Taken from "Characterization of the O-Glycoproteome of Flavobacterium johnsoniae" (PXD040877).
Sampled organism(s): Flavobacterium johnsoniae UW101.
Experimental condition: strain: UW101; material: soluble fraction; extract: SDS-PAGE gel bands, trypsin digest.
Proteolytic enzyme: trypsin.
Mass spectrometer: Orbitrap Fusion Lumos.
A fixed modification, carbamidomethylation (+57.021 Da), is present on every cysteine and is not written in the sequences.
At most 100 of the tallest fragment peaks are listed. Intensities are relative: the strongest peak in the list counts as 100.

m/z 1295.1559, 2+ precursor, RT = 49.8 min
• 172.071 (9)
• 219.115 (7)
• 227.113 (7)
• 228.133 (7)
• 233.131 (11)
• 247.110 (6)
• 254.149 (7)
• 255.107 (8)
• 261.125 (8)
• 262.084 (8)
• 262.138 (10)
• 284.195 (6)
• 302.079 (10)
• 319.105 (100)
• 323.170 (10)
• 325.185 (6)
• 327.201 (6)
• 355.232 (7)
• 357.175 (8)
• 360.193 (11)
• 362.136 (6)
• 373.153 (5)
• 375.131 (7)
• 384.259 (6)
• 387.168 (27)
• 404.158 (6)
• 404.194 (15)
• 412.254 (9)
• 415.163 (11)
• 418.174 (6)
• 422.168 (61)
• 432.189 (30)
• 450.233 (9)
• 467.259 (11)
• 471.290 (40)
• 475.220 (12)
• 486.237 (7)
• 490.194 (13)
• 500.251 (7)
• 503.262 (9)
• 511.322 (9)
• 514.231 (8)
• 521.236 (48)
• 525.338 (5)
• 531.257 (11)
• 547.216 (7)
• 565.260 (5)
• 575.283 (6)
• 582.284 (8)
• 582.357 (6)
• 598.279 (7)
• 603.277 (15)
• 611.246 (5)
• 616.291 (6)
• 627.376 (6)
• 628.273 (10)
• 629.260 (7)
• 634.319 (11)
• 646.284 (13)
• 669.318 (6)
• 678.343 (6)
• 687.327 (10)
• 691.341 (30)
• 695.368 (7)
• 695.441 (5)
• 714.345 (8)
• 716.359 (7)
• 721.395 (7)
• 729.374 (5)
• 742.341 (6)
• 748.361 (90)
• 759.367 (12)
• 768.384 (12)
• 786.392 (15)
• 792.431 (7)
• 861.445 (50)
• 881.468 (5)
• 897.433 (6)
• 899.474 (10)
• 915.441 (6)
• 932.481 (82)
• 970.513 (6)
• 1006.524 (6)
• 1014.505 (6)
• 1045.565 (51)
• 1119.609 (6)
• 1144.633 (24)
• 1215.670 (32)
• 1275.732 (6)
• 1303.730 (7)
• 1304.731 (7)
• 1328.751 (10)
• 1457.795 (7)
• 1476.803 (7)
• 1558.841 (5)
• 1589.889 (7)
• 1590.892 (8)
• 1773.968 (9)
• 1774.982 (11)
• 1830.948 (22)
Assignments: 262.138 y2, 422.168 y3, 521.236 y4, 634.319 y5, 691.341 y6, 748.361 y7, 861.445 y8, 932.481 y9, 1045.565 y10, 1144.633 y11, 1215.670 y12, 1328.751 y13, 1457.795 y14, 1558.841 y15, 1830.948 y19, 172.071 b2, 319.105 b3, 432.189 b4, 531.257 b5, 646.284 b6, 759.367 b7, 404.158 y3-H2O, 255.107 b3-CH4SO, 302.079 b3-NH3, 415.163 b4-NH3, 467.259 b5-CH4SO, 514.231 b5-NH3, 582.284 b6-CH4SO, 628.273 b6-H2O, 629.260 b6-NH3, 695.368 b7-CH4SO, 742.341 b7-NH3, 404.194 a4, 503.262 a5, 228.133 IGG internal, 233.131 M[Oxidation]I-CO internal, 261.125 M[Oxidation]I internal, 262.084 NM[Oxidation] internal, 284.195 IAV internal, 327.201 GGIV internal, 355.232 AVIA internal, 360.193 M[Oxidation]IV internal, 375.131 VCD internal, 475.220 M[Oxidation]IVD internal
Likeliest peptide: GNM[Oxidation]IVDIGGGTTEIAVIALGGIVCDK
Estimated probability: 99%
Elemental formula: C110H189N29O38S2; Calculated monoisotopic mass: 2588.3190 Da; Intensity explained: 66%; Backbone bonds with an ion: 20 of 25; Order taken from the database: G1-N2, G8-T11, D25-K26